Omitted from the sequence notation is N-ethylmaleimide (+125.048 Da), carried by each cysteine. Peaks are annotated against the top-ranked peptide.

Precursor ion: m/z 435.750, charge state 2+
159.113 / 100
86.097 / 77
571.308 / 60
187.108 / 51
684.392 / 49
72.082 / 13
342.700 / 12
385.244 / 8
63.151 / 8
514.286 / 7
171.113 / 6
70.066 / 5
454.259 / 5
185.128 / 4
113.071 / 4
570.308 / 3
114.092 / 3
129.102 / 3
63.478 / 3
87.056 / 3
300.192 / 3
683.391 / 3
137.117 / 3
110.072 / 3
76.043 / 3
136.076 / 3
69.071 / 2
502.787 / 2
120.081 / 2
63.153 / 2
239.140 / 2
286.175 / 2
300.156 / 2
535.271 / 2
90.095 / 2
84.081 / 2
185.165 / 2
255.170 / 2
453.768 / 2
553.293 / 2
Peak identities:
185.13 y1
286.18 y2
385.24 y3
514.29 y4
571.31 y5
684.39 y6
342.70 y6²⁺
187.11 b2
300.19 b3
553.29 y5-H2O
159.11 a2
171.11 internal IG
300.16 internal IGE
72.08 V immonium
86.10 L/I immonium
Leading candidate: SVIGEVTR(+10) [very high]
Mods: a heavy SILAC label on R8
Molecular formula: C30[13C]6H65N7[15N]4O13
Calculated mass: 869.4846 Da
Share of listed intensity explained: 84%
Bond coverage: 6 of 7
Organism: Drosophila melanogaster
Residues whose order the peaks leave open: S1-V2

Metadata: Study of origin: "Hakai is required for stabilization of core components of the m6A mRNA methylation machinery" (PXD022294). Taxonomy: Drosophila melanogaster. The study asks how the E3 ubiquitin ligase Hakai contributes to the m6A mRNA methyltransferase complex in Drosophila S2R+ cells. Proteome analyses compared Hakai-depleted cells with lacZ dsRNA control cells using SILAC forward and reverse label swaps, and label-free proteomes were acquired for control knockdowns. The sample: strain: S2R+; material: cells; silac mix: Hakai knockdown (heavy) vs lacZ control knockdown (light), forward. Proteins were digested with trypsin. Which instrument and fragmentation? Q Exactive Plus and HCD.